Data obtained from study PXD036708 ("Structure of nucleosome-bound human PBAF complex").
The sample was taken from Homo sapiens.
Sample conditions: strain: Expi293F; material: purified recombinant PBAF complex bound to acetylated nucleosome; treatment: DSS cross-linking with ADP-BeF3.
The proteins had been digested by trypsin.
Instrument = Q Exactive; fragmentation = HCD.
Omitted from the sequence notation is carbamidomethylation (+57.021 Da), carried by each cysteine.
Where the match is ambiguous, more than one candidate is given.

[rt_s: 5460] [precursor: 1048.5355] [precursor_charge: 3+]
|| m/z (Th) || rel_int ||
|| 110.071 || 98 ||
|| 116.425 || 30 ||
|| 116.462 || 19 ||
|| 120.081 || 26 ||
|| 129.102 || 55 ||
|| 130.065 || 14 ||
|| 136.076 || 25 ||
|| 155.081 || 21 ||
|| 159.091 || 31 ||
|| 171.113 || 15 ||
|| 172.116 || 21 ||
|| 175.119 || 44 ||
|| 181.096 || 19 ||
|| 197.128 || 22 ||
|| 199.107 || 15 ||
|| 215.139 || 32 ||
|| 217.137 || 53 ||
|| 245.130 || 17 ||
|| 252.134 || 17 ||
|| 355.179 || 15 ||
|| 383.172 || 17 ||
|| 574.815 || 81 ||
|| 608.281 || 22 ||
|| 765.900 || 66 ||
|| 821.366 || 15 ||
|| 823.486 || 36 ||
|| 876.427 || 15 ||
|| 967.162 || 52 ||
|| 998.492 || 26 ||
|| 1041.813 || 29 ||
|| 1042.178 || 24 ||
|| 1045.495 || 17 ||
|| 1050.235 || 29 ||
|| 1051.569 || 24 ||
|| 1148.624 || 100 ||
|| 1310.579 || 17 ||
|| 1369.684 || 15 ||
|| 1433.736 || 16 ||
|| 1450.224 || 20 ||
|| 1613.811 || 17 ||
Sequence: MIPT(-18.01)VAANIHPSGSGPTPPGMPPMPGNILGPR
Reliability: 0.10
Competing matches: MIPTVAANIHPS(-18.01)GSGPTPPGMPPMPGNILGPR [0.10]; MIPTVAANIHPSGS(-18.01)GPTPPGMPPMPGNILGPR [0.10]
The doubt is over which residue is modified.
Observed mass: 3142.585 Da
Fragment annotation, taking the likeliest candidate: y1 (175.119), y10 (1051.569), y11 (1148.624), y11^2+ (574.815), y14 (1433.736), y15^2+ (765.900), y30^3+ (967.162), b2 (245.130), b17 (1613.811), b21^2+ (998.492), a2 (217.137), int(GP) (155.081), int(VA) (171.113), int(PT(-18.01)) (181.096), int(PT) (199.107), int(PPG) (252.134), int(PPGM) (383.172), imm(H) (110.071)